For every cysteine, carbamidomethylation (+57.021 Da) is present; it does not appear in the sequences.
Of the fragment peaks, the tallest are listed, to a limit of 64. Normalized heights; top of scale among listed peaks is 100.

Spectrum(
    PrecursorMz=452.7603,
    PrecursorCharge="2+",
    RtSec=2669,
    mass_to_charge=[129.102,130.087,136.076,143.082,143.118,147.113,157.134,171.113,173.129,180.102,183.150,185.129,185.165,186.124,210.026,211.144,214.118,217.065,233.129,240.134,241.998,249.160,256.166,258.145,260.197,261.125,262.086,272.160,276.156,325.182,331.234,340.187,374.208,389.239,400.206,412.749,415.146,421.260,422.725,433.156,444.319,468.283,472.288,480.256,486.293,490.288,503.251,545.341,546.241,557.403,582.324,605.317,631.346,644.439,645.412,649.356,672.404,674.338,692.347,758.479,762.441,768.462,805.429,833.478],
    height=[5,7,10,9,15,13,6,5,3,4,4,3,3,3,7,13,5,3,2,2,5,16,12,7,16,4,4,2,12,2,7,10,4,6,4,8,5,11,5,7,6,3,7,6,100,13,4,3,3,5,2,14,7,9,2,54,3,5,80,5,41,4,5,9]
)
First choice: AALYPLEK
Confidence: 99%
Modifications: none | Elemental formula: C43H69N9O12 | Theoretical neutral mass: 903.5066 Da | Error: -0.6 ppm | Backbone bonds with an ion: 7 of 7 | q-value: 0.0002 | Order not shown by the fragments: none
Interpreted peaks: 129.10 -> y1-H2O | 130.09 -> y1-NH3 | 136.08 -> Imm-Y | 143.08 -> b2 | 147.11 -> y1 | 157.13 -> AL-CO internal | 183.15 -> PL-CO internal | 185.13 -> AL internal | 211.14 -> PL internal | 233.13 -> YP-CO internal | 256.17 -> b3 | 258.15 -> y2-H2O | 261.13 -> YP internal | 276.16 -> y2 | 325.18 -> y5++ | 340.19 -> PLE internal | 374.21 -> LYP internal | 389.24 -> y3 | 468.28 -> y4-H2O | 486.29 -> y4 | 503.25 -> YPLE internal | 631.35 -> y5-H2O | 649.36 -> y5 | 762.44 -> y6 | 833.48 -> y7
Looks chimeric with: M(+15.99)NSILAIK, 2+, precursor 453.26. Ions: 260.20 -> y2 | 262.09 -> b2 | 331.23 -> y3 | 444.32 -> y4 | 557.40 -> y5 | 644.44 -> y6 | 758.48 -> y7

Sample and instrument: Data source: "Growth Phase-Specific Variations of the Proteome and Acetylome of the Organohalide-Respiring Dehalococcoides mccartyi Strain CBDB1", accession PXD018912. The sample was sourced from Dehalococcoides mccartyi CBDB1. Recorded for this sample: strain: CBDB1; material: cells; medium: carbonate-buffered synthetic medium with acetate, hydrogen and 1,2,3-trichlorobenzene. The proteins were cleaved with trypsin.